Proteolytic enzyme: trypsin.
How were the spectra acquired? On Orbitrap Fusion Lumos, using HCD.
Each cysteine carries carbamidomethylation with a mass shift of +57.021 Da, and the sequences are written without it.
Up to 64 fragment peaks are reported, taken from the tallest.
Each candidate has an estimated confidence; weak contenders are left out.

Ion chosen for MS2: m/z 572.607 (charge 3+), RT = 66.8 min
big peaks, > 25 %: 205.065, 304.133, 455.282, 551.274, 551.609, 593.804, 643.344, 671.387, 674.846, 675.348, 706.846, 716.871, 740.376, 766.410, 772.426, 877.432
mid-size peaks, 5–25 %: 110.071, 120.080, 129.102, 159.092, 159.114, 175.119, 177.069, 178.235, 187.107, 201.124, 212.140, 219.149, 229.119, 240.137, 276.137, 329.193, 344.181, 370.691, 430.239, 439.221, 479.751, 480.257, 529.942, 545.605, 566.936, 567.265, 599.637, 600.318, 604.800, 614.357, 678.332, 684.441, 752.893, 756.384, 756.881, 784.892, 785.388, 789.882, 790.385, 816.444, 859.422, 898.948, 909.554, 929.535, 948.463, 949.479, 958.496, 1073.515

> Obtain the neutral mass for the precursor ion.
M = (m/z − 1.00728) × 3 = 1714.799 Da.

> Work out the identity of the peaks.
y1 175.119 | y4 480.257 | y6 740.376 | y6²⁺ 370.691 | y7 877.432 | y7²⁺ 439.221 | y8 948.463 | y10²⁺ 604.800 | y11²⁺ 678.332 | y12²⁺ 706.846 | y13²⁺ 756.384 | y14²⁺ 784.892 | b2 205.065 | b3 304.133 | y7-H2O 859.422 | y12-CH4SO²⁺ 674.846 | y14-CH4SO²⁺ 752.893 | b3-CH4SO 240.137 | a2 177.069 | a3 276.137 | prec-CH4SO³⁺ 551.274 | prec-NH3³⁺ 566.936 | imm. H 110.071 | imm. F 120.080 | prec-CH4SO³⁺ iso1 551.609 | y12-CH4SO²⁺ iso1 675.348 | y13²⁺ iso1 756.881 | y14²⁺ iso1 785.388

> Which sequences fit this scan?
M(+15.99)GVGFM(+15.99)LAHPYGFTR
ID confidence: secure
Other contenders: none close

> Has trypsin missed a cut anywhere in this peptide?
Zero missed sites.

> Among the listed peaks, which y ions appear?
y1, y4, y6, y7, y8, y10, y11, y12, y13 and y14.

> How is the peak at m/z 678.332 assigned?
At m/z 678.332: y11²⁺, corresponding to the last 11 residues (FMLAHPYGFTR), charge 2+.